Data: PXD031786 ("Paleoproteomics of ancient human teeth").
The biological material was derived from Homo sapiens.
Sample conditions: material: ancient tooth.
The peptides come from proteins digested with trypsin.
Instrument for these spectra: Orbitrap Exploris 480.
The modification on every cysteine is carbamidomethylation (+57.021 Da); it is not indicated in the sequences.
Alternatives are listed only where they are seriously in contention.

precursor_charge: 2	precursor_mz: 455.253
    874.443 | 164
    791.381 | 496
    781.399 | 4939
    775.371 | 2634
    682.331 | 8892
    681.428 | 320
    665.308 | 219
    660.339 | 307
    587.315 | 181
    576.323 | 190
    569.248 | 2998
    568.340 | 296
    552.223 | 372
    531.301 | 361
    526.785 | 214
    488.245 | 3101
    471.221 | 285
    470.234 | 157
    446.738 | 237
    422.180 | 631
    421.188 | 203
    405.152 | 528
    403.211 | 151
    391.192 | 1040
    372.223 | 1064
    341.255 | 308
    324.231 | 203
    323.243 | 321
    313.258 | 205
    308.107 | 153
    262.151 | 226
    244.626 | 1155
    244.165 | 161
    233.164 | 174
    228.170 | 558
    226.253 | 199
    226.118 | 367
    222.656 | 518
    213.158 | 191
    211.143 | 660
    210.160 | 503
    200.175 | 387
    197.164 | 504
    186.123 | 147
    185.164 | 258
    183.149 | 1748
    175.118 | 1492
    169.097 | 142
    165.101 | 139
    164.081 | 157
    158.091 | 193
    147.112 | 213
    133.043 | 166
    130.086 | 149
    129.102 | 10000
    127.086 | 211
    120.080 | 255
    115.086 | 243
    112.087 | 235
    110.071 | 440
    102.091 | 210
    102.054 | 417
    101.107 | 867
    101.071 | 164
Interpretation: KVIFCSR
Assignment confidence: firm, 99%
Modifications: only the fixed ones
Formula: C40H68N12O10S
Backbone bonds with an ion: 6 of 6
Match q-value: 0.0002
Source protein: Lipoprotein lipase (LPL, P06858)
Protein positions: 441-447
Neutral mass: 908.491 Da
Fragment matches: a1 101.107, immonium R-NH3 112.087, immonium F 120.080, immonium C(cam) 133.043, y1-NH3 158.091, y1 175.118, int VI-CO 185.164, a2 200.175, b2-H2O 210.160, b2-NH3 211.143, int VI 213.158, b2 228.170, y2 262.151, int FC 308.107, a3 313.258, b3-H2O 323.243, b3-NH3 324.231, b3 341.255, y3-NH3 405.152, int IFC 421.188, y3 422.180, precursor-NH3++ 446.738, y4-NH3 552.223, y4 569.248, y5-NH3 665.308, y5 682.331, y6 781.399